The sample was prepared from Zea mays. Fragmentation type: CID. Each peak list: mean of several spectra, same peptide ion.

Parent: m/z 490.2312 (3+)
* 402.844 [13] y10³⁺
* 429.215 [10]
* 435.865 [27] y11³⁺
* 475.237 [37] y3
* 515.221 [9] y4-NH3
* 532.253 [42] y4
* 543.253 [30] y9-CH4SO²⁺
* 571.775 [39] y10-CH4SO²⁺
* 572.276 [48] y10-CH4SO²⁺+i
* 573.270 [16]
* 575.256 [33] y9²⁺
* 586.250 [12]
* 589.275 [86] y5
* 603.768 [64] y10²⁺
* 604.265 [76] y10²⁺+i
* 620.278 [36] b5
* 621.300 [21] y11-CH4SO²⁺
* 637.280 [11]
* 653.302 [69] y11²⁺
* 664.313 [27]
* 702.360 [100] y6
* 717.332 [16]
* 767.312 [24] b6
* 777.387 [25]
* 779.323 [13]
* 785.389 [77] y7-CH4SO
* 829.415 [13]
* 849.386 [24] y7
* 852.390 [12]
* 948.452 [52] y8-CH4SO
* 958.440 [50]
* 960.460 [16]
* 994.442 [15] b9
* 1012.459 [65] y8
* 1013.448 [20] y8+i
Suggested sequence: YVGHYM[Oxidation]LGGHYR (0.99)
Theoretical neutral mass: 1467.6718 Da | Matched intensity: 82% | Backbone bonds with an ion: 9 of 11 | Order not shown by the fragments: H10-R12